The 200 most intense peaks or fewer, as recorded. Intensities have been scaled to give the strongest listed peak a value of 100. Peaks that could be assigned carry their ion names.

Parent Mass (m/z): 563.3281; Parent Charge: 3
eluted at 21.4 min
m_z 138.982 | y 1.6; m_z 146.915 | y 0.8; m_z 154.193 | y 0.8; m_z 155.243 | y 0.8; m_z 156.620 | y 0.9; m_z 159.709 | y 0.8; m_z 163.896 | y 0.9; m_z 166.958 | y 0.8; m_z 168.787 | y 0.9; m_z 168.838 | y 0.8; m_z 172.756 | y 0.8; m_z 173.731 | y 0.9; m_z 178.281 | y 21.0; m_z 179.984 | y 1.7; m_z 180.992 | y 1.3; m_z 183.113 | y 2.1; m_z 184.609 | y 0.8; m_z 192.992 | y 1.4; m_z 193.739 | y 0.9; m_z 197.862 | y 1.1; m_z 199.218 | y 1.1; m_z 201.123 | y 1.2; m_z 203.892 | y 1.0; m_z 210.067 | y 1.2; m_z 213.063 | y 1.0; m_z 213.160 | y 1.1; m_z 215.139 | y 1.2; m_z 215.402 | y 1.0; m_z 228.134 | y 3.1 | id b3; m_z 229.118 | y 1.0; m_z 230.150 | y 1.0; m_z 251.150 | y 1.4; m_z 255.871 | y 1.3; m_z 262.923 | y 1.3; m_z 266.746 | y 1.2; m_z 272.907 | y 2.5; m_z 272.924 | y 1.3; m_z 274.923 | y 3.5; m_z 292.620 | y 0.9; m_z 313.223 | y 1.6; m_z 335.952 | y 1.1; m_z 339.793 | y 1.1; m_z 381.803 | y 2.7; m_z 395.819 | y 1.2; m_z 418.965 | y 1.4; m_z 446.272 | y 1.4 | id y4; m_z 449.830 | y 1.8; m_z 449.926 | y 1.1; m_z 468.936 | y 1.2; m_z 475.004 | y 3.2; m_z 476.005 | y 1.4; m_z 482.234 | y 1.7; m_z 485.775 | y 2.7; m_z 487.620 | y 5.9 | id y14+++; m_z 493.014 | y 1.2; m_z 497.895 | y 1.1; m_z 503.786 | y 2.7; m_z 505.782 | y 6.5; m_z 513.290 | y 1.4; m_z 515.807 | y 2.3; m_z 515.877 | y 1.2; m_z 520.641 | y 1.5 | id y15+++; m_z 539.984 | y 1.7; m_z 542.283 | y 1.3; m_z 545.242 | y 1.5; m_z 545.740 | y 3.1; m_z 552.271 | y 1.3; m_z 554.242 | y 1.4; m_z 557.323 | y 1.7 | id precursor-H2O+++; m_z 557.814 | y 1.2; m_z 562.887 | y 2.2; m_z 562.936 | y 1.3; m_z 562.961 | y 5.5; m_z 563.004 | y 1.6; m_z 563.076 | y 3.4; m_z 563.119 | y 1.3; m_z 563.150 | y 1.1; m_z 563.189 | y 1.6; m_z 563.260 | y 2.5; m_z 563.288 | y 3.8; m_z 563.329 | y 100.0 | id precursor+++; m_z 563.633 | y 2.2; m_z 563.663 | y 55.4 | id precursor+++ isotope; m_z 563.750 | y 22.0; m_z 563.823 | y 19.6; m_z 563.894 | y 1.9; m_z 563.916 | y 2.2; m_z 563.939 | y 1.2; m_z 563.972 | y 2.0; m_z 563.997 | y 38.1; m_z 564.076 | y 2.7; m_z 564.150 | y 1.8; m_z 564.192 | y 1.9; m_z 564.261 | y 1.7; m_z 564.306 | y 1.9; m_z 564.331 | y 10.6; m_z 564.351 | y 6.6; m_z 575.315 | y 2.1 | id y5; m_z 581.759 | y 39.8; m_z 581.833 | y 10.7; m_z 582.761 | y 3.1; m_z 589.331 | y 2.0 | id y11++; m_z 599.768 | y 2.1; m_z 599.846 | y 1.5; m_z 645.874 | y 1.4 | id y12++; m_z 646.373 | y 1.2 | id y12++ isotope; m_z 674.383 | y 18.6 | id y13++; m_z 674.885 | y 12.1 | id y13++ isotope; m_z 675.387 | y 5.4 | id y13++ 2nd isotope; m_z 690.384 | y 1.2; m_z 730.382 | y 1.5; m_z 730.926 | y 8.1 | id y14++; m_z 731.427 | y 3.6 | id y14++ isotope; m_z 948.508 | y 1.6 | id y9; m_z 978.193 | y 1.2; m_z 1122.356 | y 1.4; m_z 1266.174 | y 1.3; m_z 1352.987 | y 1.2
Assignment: AGVIGLTKSSAKELASR
Match confidence: high, 90%
Molecular formula: C72H130N22O24 | Error: -0.2 ppm | Share of listed intensity explained: 41% | Bonds covered: 8 of 16 | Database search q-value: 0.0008 | Protein match: 3-oxoacyl-[acyl-carrier-protein] reductase FabG (fabG, P51831) | Species: Bacillus subtilis | Measured neutral mass: 1686.962 Da | Order not fixed by the main ion series: A1-G2, T7-K8, S9-K12, L14-R17

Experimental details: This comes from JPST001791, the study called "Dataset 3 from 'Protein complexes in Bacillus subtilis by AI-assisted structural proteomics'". The analysed material came from Bacillus subtilis subsp. subtilis str. 168. Cells crosslinked in suspension with DSSO, lysed; soluble proteome fractionated by protein SEC into pools; tryptic digestion; crosslinked peptides enriched by SCX and separated by peptide SEC; Orbitrap Fusion Lumos or Q Exactive HF LC-MS/MS. The sample: strain: 168; material: cells, soluble proteome; treatment: in-cell crosslinking with DSSO; extract: crosslinked peptides enriched by cation exchange and size exclusion chromatography. The digestion used trypsin. Which instrument? Orbitrap Fusion Lumos.